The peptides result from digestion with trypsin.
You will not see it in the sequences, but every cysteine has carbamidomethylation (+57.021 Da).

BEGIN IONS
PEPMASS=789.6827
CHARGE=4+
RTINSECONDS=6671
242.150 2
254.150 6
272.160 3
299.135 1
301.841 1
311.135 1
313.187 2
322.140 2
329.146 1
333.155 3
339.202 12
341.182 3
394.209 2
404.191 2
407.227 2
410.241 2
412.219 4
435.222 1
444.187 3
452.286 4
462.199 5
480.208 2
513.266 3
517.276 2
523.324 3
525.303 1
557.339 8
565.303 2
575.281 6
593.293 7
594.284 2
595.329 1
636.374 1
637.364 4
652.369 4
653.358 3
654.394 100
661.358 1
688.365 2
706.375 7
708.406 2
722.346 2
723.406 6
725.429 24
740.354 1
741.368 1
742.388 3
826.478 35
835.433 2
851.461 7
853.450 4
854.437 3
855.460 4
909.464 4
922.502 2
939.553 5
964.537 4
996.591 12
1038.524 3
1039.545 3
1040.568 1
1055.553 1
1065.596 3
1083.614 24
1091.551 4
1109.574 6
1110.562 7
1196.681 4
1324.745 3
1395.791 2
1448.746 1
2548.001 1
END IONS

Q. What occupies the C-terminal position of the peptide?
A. Arginine, i.e. R.

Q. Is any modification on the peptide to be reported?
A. Modifications to report: none.

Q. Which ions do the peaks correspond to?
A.
m/z 557.34: y5+
m/z 654.39: y6+
m/z 725.43: y7+
m/z 826.48: y8+
m/z 939.55: y9+
m/z 996.59: y10+
m/z 1083.61: y11+
m/z 1324.75: y13+
m/z 1395.79: y14+
m/z 272.16: b3+
m/z 435.22: b4+
m/z 593.29: b6+
m/z 706.38: b7+
m/z 853.45: b8+
m/z 1038.52: b10+
m/z 1109.57: b11+
m/z 636.37: y6-H2O+
m/z 637.36: y6-NH3+
m/z 708.41: y7-NH3+
m/z 1065.60: y11-H2O+
m/z 254.15: b3-H2O+
m/z 575.28: b6-H2O+
m/z 688.37: b7-H2O+
m/z 835.43: b8-H2O+
m/z 1091.55: b11-H2O+
m/z 407.23: a4+
m/z 242.15: IQ internal
m/z 311.14: EAQ-H2O internal
m/z 313.19: QLA internal
m/z 322.14: SAY internal
m/z 329.15: EAQ internal
m/z 333.16: FGQ internal
m/z 339.20: PIQ internal
m/z 404.19: FGQA internal
m/z 410.24: QAPI internal
m/z 452.29: PIQL internal
m/z 523.32: PIQLA internal
m/z 652.37: PIQLAE internal

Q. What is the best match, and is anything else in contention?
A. ISAYSALFGQAPIQLAEAQISGLTAPPATLR (confident)

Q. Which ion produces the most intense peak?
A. The peak at m/z 654.394 is y6+: the last 6 residues (PPATLR), charge 1+.

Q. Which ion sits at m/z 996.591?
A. That's y10+ at m/z 996.591, in other words the last 10 residues (GLTAPPATLR), charge 1+.